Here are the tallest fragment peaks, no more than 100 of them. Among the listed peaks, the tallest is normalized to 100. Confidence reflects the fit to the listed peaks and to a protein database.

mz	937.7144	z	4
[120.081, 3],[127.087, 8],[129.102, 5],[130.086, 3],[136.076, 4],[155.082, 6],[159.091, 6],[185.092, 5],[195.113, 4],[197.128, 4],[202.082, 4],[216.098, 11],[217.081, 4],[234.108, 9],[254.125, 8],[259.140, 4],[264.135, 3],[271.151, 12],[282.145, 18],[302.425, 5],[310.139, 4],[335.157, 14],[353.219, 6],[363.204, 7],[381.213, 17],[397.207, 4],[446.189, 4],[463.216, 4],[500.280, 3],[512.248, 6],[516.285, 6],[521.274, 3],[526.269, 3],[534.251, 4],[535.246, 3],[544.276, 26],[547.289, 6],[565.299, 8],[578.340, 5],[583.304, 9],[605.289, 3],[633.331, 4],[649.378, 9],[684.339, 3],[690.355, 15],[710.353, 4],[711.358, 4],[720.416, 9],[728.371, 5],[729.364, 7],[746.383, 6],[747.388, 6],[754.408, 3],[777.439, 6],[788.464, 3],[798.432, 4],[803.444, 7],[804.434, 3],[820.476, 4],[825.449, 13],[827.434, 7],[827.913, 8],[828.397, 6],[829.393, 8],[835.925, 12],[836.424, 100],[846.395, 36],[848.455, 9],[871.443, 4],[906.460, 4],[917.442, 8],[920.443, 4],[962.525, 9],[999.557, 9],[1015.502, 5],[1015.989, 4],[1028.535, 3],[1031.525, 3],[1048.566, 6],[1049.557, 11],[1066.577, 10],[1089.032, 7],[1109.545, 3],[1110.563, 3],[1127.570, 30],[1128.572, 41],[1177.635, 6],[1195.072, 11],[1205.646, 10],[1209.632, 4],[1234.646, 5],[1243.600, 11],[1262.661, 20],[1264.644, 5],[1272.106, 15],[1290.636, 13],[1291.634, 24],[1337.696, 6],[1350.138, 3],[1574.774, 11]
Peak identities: {"y7": 633.331, "y8": 690.355, "y9": 803.444, "y11": 999.557, "y11 2+": 500.280, "y20 2+": 1015.502, "y21 2+": 1089.032, "y23 2+": 1195.072, "y24 2+": 1243.600, "y24 3+": 829.393, "y25 2+": 1272.106, "y26 2+": 1350.138, "y34 3+": 1127.570, "b2": 271.151, "b5": 578.340, "b6": 649.378, "b7": 720.416, "b8": 777.439, "b10": 962.525, "b11": 1049.557, "b12": 1205.646, "b13": 1262.661, "b2-NH3": 254.125, "b11-H2O": 1031.525, "internal-GSG": 202.082, "internal-SGA": 216.098, "internal-PPD": 310.139, "internal-PLAA": 353.219, "internal-EREP": 512.248, "imm(F)": 120.081}
Peptide: NRPPLAAGANSK[Formyl]GPPDFSSDEEREPTPVLGSGASVGR
Reliability: tentative, 40%
Other possibilities: anything else, tentative, 60%
Precursor neutral mass: 3746.828 Da

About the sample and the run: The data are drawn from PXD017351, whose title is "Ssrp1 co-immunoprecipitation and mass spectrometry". Taxon: Mus musculus. Experimental condition: strain: E14 embryonic stem cells; material: cells; treatment: control: 3HA tag only (empty pCAG-3HA); extract: anti-HA immunoprecipitation. Proteolytic enzyme: trypsin. Acquisition details: instrument Q Exactive, fragmentation HCD.